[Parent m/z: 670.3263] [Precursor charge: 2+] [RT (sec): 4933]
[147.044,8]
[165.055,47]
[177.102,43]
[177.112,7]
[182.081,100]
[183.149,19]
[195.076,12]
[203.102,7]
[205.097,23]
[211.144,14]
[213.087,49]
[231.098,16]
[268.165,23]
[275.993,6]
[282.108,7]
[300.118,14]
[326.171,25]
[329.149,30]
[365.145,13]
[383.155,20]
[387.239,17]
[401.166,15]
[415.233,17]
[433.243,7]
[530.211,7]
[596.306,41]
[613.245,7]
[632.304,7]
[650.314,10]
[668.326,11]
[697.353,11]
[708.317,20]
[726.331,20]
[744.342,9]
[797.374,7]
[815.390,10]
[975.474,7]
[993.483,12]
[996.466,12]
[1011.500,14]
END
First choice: ETLPDSTPLGFY
P(correct): 0.99
PTMs: none
Calculated monoisotopic mass: 1338.6343 Da
Mass error: +2.8 ppm
Explained intensity: 70%
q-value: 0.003
Source protein: Nestin (NES, P48681)
Ions assigned:
- 182.081: y_1
- 213.087: b_2-H2O
- 177.102: internal-GF-CO
- 596.306: y_5
- 329.149: y_2
- 326.171: b_3-H2O
- 205.097: internal-GF
- 268.165: internal-PLG
- 726.331: b_7-H2O
- 183.149: internal-LP-CO
- 415.233: internal-PLGF
- 231.098: b_2
- 401.166: internal-PDST
- 1011.500: b_10
- 211.144: internal-LP
- 300.118: internal-PDS
- 996.466: y_9
- 993.483: b_10-H2O
- 697.353: y_6
- 744.342: b_7
- 203.102: a_2
- 282.108: internal-PDS-H2O

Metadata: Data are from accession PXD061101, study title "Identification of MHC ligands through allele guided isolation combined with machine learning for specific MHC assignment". Origin (species): Homo sapiens. Sample details: strain: LP-1; material: cell line MHC class I immunopeptides; extract: 20% acetonitrile C18 elution. No protease was added before measurement. Acquired on Q Exactive with HCD.